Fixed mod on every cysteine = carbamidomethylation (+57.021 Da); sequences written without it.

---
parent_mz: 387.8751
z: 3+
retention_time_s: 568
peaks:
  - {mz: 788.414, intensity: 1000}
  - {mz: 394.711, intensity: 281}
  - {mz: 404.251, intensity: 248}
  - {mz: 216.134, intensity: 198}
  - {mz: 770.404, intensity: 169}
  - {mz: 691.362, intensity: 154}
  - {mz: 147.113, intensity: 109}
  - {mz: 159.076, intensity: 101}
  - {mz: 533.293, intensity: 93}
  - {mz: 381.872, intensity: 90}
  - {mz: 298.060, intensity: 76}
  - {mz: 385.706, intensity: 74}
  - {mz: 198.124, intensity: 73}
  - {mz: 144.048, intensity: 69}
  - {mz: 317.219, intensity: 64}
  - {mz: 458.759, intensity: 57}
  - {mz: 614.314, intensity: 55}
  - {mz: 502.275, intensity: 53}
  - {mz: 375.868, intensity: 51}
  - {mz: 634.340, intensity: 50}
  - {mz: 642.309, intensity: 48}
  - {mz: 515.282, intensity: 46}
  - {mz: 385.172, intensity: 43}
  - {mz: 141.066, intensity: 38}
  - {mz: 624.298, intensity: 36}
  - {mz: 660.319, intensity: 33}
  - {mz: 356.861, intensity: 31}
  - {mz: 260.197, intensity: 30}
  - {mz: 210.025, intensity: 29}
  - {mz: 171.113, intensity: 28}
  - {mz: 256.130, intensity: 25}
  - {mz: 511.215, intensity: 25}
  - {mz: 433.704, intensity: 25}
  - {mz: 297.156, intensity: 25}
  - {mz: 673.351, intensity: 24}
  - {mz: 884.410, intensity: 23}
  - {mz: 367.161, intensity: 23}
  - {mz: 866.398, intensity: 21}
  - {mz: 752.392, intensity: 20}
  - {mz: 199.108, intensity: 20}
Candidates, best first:
1. GTSKPGTESGLK [near certain, 99%]
PTMs: none
Calculated mass: 1160.6037 Da
Bonds covered: 10 of 11
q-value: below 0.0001
Observed mass: 1160.603 Da
Residues the ladder does not order: G1-T2
Fragment annotation: 141.066 b2-H2O, 147.113 y1, 159.076 b2, 171.113 internal GL, 198.124 internal SK-H2O, 216.134 internal SK, 256.130 b6-NH3++, 260.197 y2, 317.219 y3, 381.872 p-H2O+++, 385.172 internal PGTE, 385.706 y8-H2O++, 394.711 y8++, 404.251 y4, 458.759 y9++, 502.275 y10++, 515.282 y5-H2O, 533.293 y5, 634.340 y6, 673.351 y7-H2O, 691.362 y7, 770.404 y8-H2O, 788.414 y8, 884.410 b10-H2O

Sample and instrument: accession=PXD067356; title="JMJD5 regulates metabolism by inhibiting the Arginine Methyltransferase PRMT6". The study's record names Homo sapiens and Mus musculus. The sample: genotype: JMJD5 catalytically dead mutant. Protein digestion was performed with trypsin. Mass spectrometer Orbitrap Fusion Lumos, fragmentation HCD.